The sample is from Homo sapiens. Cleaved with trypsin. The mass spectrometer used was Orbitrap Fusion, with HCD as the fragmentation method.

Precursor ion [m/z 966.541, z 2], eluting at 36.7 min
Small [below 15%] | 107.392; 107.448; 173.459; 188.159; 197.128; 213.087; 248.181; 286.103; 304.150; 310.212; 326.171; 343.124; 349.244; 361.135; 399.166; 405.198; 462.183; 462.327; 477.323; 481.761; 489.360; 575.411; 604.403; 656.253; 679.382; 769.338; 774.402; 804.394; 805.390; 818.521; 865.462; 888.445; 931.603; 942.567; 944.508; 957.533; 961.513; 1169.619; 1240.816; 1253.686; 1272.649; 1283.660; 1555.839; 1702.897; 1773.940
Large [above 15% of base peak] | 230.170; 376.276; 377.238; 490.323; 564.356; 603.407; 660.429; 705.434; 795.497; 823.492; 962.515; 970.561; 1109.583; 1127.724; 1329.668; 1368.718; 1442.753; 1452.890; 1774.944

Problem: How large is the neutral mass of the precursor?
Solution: 1931.067 Da, the result of (m/z minus 1.00728) times 2.

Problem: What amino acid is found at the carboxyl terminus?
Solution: Lysine [K].

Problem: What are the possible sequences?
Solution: [TMT6plex]-FLLGYFPWDSTK[TMT6plex], probability 99%

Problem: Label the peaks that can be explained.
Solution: [(376.276, "y1"), (477.323, "y2"), (564.356, "y3"), (679.382, "y4"), (865.462, "y5"), (962.515, "y6"), (481.761, "y6++"), (1109.583, "y7"), (1272.649, "y8"), (1329.668, "y9"), (1442.753, "y10"), (1555.839, "y11"), (377.238, "b1"), (490.323, "b2"), (603.407, "b3"), (660.429, "b4"), (823.492, "b5"), (970.561, "b6"), (1253.686, "b8"), (1368.718, "b9"), (944.508, "y6-H2O"), (349.244, "a1"), (462.327, "a2"), (575.411, "a3"), (795.497, "a5"), (942.567, "a6"), (957.533, "precursor-H2O++"), (399.166, "internal PWD"), (230.170, "intact tag")]

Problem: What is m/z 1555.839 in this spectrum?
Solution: What appears at m/z 1555.839 is y11, namely the last 11 residues (LLGYFPWDSTK), charge 1+.

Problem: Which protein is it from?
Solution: TBC1 domain family member 15 (TBC1D15, Q8TC07), residues 358 to 369.

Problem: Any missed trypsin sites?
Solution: No.